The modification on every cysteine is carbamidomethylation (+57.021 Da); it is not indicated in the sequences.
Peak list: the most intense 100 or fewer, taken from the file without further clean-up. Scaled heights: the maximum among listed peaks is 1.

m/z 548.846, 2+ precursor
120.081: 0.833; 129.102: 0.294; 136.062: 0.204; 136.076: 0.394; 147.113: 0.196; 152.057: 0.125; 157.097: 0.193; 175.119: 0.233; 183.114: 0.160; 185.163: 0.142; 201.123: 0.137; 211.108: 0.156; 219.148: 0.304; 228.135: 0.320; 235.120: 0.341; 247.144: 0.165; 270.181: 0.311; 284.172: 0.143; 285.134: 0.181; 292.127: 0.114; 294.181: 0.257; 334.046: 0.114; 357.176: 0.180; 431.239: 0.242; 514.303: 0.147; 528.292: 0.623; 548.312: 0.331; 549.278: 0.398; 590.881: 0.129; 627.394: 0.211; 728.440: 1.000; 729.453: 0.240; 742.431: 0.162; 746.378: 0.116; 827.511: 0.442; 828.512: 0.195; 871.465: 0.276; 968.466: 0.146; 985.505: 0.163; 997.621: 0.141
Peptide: VGLVTLNRPK - firm, 99%
Mods: none
Intensity explained: 30%
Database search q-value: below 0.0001
Source protein: enoyl-CoA hydratase (paaF, Q1LIJ2)
Location: 14-23
Residues whose order the peaks leave open: N7-P9
Interpreted peaks: 147.113: y1+, 514.303: y4+, 627.394: y5+, 728.440: y6+, 827.511: y7+, 997.621: y9+, 157.097: b2+, 270.181: b3+, 129.102: a2+, 828.512: y7+ M+1

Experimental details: Organism of origin: Cupriavidus metallidurans CH34. Sample details: medium: Tris-buffered mineral salt medium with sodium gluconate. Proteolytic enzyme: trypsin. The measurements used Orbitrap Exploris 480 as the mass spectrometer and HCD for fragmentation.